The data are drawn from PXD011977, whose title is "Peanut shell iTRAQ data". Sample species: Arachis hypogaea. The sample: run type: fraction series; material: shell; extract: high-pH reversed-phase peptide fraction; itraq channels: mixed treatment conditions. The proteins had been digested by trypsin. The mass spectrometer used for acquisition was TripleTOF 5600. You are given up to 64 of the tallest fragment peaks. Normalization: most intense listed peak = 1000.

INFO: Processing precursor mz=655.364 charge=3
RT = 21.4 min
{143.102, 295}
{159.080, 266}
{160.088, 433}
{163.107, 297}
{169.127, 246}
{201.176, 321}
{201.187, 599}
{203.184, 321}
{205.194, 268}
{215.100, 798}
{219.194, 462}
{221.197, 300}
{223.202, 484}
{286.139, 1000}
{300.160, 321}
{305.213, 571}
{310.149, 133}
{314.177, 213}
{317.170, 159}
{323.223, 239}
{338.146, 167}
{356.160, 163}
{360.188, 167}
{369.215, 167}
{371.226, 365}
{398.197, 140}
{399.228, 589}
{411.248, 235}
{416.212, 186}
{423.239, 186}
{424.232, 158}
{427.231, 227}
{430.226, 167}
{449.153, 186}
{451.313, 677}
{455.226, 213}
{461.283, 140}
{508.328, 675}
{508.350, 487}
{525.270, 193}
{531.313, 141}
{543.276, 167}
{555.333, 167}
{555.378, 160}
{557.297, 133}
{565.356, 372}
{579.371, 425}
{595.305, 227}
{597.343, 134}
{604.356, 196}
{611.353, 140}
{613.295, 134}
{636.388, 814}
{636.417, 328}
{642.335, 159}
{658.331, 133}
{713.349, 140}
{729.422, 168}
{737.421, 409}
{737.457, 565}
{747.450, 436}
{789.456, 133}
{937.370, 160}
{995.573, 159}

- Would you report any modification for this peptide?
  Yes, it carries an iTRAQ 8-plex tag on K19.

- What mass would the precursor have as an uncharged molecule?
  (m/z − 1.00728) × 3 = 1963.070 Da.

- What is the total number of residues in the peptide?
  The peptide is 19 residues long.

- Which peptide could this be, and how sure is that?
  * VDALVSGIGTGGTVTGAGK[iTRAQ8plex] | 99%

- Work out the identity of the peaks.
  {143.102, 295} [?]
{159.080, 266} [?]
{160.088, 433} [?]
{163.107, 297} [?]
{169.127, 246} [?]
{201.176, 321} [?]
{201.187, 599} [?]
{203.184, 321} [?]
{205.194, 268} [?]
{215.100, 798} [b2]
{219.194, 462} [?]
{221.197, 300} [?]
{223.202, 484} [?]
{286.139, 1000} [b3]
{300.160, 321} [?]
{305.213, 571} [?]
{310.149, 133} [?]
{314.177, 213} [?]
{317.170, 159} [?]
{323.223, 239} [?]
{338.146, 167} [?]
{356.160, 163} [?]
{360.188, 167} [?]
{369.215, 167} [?]
{371.226, 365} [a4]
{398.197, 140} [?]
{399.228, 589} [b4]
{411.248, 235} [?]
{416.212, 186} [?]
{423.239, 186} [?]
{424.232, 158} [?]
{427.231, 227} [?]
{430.226, 167} [?]
{449.153, 186} [?]
{451.313, 677} [y1]
{455.226, 213} [?]
{461.283, 140} [?]
{508.328, 675} [?]
{508.350, 487} [y2]
{525.270, 193} [?]
{531.313, 141} [?]
{543.276, 167} [?]
{555.333, 167} [?]
{555.378, 160} [?]
{557.297, 133} [?]
{565.356, 372} [?]
{579.371, 425} [y3]
{595.305, 227} [?]
{597.343, 134} [?]
{604.356, 196} [?]
{611.353, 140} [?]
{613.295, 134} [?]
{636.388, 814} [y4]
{636.417, 328} [?]
{642.335, 159} [b7]
{658.331, 133} [?]
{713.349, 140} [?]
{729.422, 168} [?]
{737.421, 409} [b8-H2O]
{737.457, 565} [y5]
{747.450, 436} [?]
{789.456, 133} [?]
{937.370, 160} [?]
{995.573, 159} [?]

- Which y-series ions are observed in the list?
  y1, y2, y3, y4 and y5.